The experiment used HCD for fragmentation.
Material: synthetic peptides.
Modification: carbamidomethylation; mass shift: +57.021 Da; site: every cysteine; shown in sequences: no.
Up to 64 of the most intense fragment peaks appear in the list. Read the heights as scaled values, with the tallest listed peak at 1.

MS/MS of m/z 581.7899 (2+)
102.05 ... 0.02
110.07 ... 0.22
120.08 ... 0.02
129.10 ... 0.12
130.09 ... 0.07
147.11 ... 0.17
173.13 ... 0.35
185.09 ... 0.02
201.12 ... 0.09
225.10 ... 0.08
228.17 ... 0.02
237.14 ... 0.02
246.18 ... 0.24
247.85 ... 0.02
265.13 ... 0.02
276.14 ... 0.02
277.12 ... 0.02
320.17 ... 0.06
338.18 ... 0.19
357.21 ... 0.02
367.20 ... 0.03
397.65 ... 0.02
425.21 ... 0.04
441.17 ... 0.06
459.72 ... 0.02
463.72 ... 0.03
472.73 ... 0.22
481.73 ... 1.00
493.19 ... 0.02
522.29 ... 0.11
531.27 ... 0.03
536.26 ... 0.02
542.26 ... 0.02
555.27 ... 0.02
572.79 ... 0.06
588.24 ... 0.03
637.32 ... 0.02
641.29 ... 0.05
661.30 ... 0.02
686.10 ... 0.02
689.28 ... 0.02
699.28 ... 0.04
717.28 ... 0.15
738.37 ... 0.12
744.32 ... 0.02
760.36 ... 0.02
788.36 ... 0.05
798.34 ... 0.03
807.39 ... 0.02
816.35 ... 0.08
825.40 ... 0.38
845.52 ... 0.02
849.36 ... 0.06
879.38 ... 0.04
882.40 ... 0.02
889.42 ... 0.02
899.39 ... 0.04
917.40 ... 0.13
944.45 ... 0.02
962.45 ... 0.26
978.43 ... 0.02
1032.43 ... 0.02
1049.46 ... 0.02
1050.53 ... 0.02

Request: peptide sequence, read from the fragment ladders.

For the precursor at m/z 581.7899 in charge state 2+, the neutral mass is 1161.565 Da.

Starting from water plus a proton (19.018), the y series reads from the C-terminus:
y1 147.11: +128.09 = K
y2 246.18: +99.07 = V
y4 522.29: +276.11 = perhaps E + F (order unknown)
y5 637.32: +115.03 = D
y6 738.37: +101.05 = T
y7 825.40: +87.03 = S
y8 962.45: +137.05 = H
MH+ minus the last y ion: 200.12 = perhaps L/I + S, or T + V (order unknown)

Here is the b series, read from the N-terminus and starting from a proton (1.007):
b2 201.12: +200.11 = perhaps L/I + S, or T + V (order unknown)
b3 338.18: +137.06 = H
b4 425.21: +87.03 = S
b6 641.29: +216.08 = perhaps D + T, or E + S (order unknown)
b7 788.36: +147.07 = F
b8 917.40: +129.04 = E
MH+ less water exceeds the last b ion by 227.16, corresponding to perhaps K + V (order unknown)

That gives [200.11 Da]HSTDFEVK; these steps do not settle the rest.

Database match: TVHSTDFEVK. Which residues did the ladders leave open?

Gap 200.11 -> TV (200.116)
Peptide mass: 1161.567 Da (calculated).

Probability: 0.99
Peak annotations:
- y1, 147.11
- y2, 246.18
- y4, 522.29
- y5, 637.32
- y6, 738.37
- y7, 825.40
- y8, 962.45
- y8^2, 481.73
- y9^2, 531.27
- b2, 201.12
- b3, 338.18
- b4, 425.21
- b6, 641.29
- b7, 788.36
- b8, 917.40
- y1-18, 129.10
- y1-17, 130.09
- y2-18, 228.17
- y3-18, 357.21
- y7-18, 807.39
- y8-18, 944.45
- y8-18^2, 472.73
- b3-18, 320.17
- b8-18, 899.39
- a2, 173.13
- a7, 760.36
- precursor-18^2, 572.79
- internal HS, 225.10
- internal VH, 237.14
- internal FE, 277.12
- internal HSTD, 441.17
- internal TDFE, 493.19
- E immonium, 102.05
- H immonium, 110.07
- F immonium, 120.08